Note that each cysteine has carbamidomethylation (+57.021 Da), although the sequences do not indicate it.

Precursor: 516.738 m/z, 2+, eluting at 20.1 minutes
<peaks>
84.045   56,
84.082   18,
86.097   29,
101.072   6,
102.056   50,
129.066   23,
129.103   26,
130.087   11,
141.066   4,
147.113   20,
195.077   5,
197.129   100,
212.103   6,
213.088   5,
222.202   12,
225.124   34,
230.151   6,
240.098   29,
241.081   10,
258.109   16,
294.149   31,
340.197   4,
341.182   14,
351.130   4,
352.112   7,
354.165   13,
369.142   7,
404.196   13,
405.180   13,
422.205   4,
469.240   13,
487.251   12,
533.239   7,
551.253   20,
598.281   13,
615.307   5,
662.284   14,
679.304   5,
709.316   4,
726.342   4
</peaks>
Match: [Gln->pyro-Glu]-QLEQEQM[Oxidation]K, 0.70; else [Gln->pyro-Glu]-QIEQEQM[Oxidation]K, 0.25
Annotation (best match):
84.045	a1
84.082	imm. K-NH3
86.097	imm. L/I
101.072	imm. Q
102.056	imm. E
129.103	y1-H2O
130.087	y1-NH3
147.113	y1
197.129	a2
225.124	b2
230.151	y2-CH4SO
240.098	internal-EQ-H2O
258.109	internal-EQ
294.149	y2
354.165	b3
404.196	y3-H2O
405.180	y3-NH3
422.205	y3
487.251	y4-CH4SO
533.239	y4-H2O
551.253	y4
615.307	y5-CH4SO
662.284	y5-NH3
679.304	y5

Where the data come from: The peptides result from digestion with trypsin. Note that fragmentation was by HCD.